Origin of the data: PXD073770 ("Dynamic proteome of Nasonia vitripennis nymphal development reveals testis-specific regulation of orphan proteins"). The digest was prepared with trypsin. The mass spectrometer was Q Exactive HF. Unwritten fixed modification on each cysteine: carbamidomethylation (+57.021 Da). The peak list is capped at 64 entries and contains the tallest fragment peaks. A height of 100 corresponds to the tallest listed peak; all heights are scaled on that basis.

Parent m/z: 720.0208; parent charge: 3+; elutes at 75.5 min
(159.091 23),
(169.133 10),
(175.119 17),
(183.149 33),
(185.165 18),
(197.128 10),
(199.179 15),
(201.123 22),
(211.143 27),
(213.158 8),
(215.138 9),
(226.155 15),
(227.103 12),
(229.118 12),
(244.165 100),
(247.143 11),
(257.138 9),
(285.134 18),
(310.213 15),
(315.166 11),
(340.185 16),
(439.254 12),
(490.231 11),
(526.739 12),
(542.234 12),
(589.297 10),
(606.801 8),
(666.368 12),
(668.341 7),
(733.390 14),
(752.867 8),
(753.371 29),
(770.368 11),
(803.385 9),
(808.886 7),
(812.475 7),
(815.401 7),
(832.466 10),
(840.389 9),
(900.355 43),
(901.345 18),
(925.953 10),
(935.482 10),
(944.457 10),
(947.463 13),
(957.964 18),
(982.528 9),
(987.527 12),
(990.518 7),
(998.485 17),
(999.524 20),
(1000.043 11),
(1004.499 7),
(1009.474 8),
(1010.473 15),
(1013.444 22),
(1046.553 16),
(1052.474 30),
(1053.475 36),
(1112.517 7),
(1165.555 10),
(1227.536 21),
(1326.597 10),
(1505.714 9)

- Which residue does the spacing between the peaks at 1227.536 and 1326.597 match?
  The spacing of 99.061 matches valine (V), whose residue mass is 99.068.

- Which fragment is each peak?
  [(244.165, "y2"), (733.390, "y6"), (832.466, "y7"), (1046.553, "y9"), (285.134, "b2"), (542.234, "b4"), (900.355, "b7"), (1013.444, "b8"), (1112.517, "b9"), (1227.536, "b10"), (1326.597, "b11"), (957.964, "b16 2+"), (226.155, "y2-H2O"), (257.138, "a2"), (490.231, "int(VM(ox)KD)"), (159.091, "imm(W)")]

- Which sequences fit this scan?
  HFEQWGDIVDVVVM(ox)KDPK, 90%
Likely also present: IVPIVEPEILPDGDHDLQR, 3+, precursor 719.05. Ions: y1 175.119, b2 213.158, b3 310.213, y5 668.341, y7 840.389, y9 1052.474, y10 1165.555